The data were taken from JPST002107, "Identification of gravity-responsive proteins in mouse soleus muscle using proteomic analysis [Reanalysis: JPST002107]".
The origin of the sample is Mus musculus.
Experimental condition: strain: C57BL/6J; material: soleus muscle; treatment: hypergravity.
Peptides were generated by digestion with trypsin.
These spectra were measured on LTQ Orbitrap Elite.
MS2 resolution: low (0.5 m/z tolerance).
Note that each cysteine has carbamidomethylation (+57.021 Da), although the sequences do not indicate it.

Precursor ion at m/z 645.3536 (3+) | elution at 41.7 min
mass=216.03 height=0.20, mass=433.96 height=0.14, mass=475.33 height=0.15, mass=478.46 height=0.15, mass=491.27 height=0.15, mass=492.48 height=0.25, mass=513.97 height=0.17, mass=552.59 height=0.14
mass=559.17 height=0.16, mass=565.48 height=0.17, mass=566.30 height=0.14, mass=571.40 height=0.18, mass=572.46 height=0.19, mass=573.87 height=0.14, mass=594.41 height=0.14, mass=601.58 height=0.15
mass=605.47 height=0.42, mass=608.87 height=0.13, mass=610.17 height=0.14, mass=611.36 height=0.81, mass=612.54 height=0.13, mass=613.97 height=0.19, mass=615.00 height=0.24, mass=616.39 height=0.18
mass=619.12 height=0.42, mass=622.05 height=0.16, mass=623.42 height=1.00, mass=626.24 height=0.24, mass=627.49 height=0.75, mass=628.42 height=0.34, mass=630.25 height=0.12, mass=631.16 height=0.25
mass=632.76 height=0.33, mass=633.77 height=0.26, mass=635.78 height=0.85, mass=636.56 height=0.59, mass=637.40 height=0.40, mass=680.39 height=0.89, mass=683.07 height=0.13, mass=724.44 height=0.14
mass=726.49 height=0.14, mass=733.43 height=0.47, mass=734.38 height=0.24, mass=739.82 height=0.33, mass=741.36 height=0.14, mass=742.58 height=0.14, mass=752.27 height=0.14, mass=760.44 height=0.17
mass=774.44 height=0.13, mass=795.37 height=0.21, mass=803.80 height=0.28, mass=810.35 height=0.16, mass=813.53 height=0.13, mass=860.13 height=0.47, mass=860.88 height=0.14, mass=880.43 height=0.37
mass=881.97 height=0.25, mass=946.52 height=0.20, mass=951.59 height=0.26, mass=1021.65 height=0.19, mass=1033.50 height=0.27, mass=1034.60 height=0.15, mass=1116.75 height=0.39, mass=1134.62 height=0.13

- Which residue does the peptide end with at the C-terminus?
  R = arginine.

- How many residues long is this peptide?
  17 amino acid residues.

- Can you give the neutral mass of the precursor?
  Take the m/z, subtract 1.00728, multiply what remains by 3, and you get 1933.039 Da.

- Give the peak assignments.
  y4: 491.27
y5 +N: 605.47
y6 +Q: 733.43
y7 +F: 880.43
y8 +A: 951.59
y12^2: 683.07
y13^2 +I: 739.82
y14^2 +K: 803.80
y15^2 +L: 860.13
b2 +SQ: 216.03
b7: 813.53
b9^2 +AV: 492.48
b11^2 +AF: 601.58
b8-H2O^2: 433.96
y6 M+1: 734.38

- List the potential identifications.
  SQLKIDKAVAFQNSQTR (0.99)

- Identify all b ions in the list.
  b2, b7, b9 and b11.

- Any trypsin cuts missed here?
  Count: 2. Location: after K4 and K7.